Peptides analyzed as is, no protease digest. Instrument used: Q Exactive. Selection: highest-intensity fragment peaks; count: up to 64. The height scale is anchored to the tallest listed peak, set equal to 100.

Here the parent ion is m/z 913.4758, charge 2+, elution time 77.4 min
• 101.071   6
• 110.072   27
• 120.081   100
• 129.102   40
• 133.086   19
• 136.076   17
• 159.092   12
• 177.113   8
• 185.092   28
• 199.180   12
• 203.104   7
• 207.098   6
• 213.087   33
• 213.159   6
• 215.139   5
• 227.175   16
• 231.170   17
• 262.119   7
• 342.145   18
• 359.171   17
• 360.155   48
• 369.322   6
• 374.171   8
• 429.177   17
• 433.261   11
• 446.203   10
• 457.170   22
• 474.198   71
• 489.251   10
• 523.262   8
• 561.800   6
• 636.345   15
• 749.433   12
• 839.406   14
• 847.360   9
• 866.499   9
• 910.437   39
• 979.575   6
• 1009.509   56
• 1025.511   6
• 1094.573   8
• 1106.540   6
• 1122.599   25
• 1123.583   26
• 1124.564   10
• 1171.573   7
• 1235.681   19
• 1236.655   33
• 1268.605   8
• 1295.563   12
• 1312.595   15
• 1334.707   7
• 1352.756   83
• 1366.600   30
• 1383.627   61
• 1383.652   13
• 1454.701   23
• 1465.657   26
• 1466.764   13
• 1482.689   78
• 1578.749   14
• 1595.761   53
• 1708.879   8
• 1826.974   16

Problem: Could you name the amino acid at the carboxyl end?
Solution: V, that is, valine.

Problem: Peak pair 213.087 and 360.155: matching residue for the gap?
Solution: The gap amounts to 147.068; the matching residue is phenylalanine (F) at residue mass 147.068.

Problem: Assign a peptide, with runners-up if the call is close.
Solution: DPFNPFELTNHAVLLV
Reliability: firm

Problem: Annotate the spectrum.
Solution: y2 at 231.170, y8 at 866.499, y12 at 1352.756, b2 at 213.087, b3 at 360.155, b4 at 474.198, b7 at 847.360, b11 at 1312.595, b12 at 1383.627, b13 at 1482.689, b15 at 1708.879, y2-H2O at 213.159, b3-H2O at 342.145, b4-NH3 at 457.170, b11-NH3 at 1295.563, b12-NH3 at 1366.600, b13-NH3 at 1465.657, b14-NH3 at 1578.749, a2 at 185.092, a4 at 446.203, a13 at 1454.701, LL-CO internal at 199.180, LT internal at 215.139, LL internal at 227.175, FN internal at 262.119, PFN internal at 359.171, PFE internal at 374.171, Imm-H at 110.072, Imm-F at 120.081